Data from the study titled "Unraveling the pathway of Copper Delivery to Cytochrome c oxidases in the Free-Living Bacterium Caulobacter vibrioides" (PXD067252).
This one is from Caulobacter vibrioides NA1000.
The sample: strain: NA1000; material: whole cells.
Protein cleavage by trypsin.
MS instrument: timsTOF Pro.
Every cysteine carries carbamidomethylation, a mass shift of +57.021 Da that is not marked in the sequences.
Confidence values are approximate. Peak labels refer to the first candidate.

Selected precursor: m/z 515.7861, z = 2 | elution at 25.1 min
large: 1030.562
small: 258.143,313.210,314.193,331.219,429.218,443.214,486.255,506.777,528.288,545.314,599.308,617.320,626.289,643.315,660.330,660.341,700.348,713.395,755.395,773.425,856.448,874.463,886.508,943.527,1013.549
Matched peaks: b3 at 258.14 | y2-H2O at 313.21 | y2-NH3 at 314.19 | y2 at 331.22 | y3-NH3 at 429.22 | int(LDVD) at 443.21 | b5 at 486.26 | parent-H2O++ at 506.78 | y4-NH3 at 528.29 | y4 at 545.31 | y5-NH3 at 643.32 | y5 at 660.34 | b7 at 700.35 | y6 at 773.43 | b8 at 856.45 | y7 at 886.51 | y8 at 943.53 | parent at 1030.56
Interpretation: SGILDVDRR
Reliability: 0.99
Theoretical neutral mass: 1029.5567 Da
Precursor mass error: +0.9 ppm
Explained intensity: 88%
Bonds covered: 7 of 8
Species: Caulobacter vibrioides
Peptide ends: one end was not made by the enzyme